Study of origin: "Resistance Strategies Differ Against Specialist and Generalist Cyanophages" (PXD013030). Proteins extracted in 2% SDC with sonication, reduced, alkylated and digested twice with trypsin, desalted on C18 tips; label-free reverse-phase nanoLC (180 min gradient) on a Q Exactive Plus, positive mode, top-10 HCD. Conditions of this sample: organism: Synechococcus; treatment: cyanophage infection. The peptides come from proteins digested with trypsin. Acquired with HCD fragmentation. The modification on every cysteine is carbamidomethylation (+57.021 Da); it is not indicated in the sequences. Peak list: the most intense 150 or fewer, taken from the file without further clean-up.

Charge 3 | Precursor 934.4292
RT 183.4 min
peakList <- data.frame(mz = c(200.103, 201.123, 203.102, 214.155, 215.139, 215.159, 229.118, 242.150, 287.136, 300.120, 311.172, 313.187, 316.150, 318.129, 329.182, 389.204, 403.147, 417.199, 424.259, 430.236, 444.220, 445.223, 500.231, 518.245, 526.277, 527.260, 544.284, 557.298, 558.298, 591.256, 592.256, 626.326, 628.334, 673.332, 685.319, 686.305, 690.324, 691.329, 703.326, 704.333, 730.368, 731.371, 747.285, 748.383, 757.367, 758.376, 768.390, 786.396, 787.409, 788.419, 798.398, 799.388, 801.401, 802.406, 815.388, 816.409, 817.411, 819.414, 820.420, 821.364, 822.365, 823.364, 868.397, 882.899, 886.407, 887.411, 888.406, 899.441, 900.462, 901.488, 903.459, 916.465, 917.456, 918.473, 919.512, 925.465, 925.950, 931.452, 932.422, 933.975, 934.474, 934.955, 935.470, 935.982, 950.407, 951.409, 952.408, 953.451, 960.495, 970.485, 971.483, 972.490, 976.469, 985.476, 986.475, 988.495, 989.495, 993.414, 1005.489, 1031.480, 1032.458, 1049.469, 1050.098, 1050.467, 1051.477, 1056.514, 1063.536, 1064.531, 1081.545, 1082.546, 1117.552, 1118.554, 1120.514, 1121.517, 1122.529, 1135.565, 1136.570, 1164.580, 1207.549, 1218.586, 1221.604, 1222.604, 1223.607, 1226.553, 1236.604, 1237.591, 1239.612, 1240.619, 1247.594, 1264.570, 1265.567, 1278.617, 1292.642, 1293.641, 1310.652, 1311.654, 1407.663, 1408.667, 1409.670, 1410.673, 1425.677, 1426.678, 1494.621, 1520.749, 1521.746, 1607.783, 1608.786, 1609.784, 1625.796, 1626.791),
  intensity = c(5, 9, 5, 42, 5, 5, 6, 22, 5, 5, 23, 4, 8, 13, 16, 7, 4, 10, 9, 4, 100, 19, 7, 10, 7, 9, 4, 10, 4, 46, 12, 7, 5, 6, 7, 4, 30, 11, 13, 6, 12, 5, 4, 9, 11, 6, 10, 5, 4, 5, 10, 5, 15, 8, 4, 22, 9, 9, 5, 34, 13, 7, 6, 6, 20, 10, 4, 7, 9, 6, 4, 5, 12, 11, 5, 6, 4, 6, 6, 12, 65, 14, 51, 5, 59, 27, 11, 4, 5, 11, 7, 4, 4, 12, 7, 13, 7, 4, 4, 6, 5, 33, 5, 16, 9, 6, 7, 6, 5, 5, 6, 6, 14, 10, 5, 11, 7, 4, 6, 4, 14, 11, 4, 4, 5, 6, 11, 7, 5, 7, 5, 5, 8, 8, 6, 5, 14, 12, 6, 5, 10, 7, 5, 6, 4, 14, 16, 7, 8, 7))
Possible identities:
#1 TTDVTGQITAFTADDGSAVEMVM(ox)PGDR - firm, 99%
Monoisotopic mass: 2800.2531 Da; Matched intensity: 57%; Order not shown by the fragments: G6-Q7, P24-R27
Ions assigned: 201.123 -> internal VT, 203.102 -> b2, 214.155 -> internal QI-28, 215.139 -> internal IT, 215.159 -> internal QI-28 isotope, 229.118 -> internal VE, 242.150 -> internal QI, 287.136 -> internal TGQ, 300.120 -> b3-18, 316.150 -> internal TDV, 318.129 -> b3, 389.204 -> a4, 403.147 -> internal TADD, 417.199 -> b4, 444.220 -> y4, 445.223 -> y4 isotope, 500.231 -> b5-18, 518.245 -> b5, 527.260 -> y5-64, 591.256 -> y5, 592.256 -> y5 isotope, 626.326 -> y6-64, 685.319 -> b7-18, 686.305 -> b7-17, 690.324 -> y6, 691.329 -> y6 isotope, 703.326 -> b7, 704.333 -> b7 isotope, 757.367 -> y7-64, 758.376 -> y7-64 isotope, 788.419 -> a8, 798.398 -> b8-18, 799.388 -> b8-17, 816.409 -> b8, 817.411 -> b8 isotope, 821.364 -> y7, 822.365 -> y7 isotope, 823.364 -> y7 2nd isotope, 886.407 -> y8-64, 887.411 -> y8-64 isotope, 899.441 -> b9-18, 917.456 -> b9, 950.407 -> y8, 951.409 -> y8 isotope, 952.408 -> y8 2nd isotope, 960.495 -> a10, 970.485 -> b10-18, 971.483 -> b10-18 isotope, 972.490 -> b10-18 2nd isotope, 985.476 -> y9-64, 986.475 -> y9-64 isotope, 988.495 -> b10, 989.495 -> b10 isotope, 1032.458 -> y9-17, 1049.469 -> y9, 1050.467 -> y9 isotope, 1051.477 -> y9 2nd isotope, 1056.514 -> y10-64, 1117.552 -> b11-18, 1118.554 -> b11-18 isotope, 1120.514 -> y10, 1121.517 -> y10 isotope, 1122.529 -> y10 2nd isotope, 1135.565 -> b11, 1136.570 -> b11 isotope, 1207.549 -> y11, 1236.604 -> b12, 1264.570 -> y12, 1265.567 -> y12 isotope, 1494.621 -> y14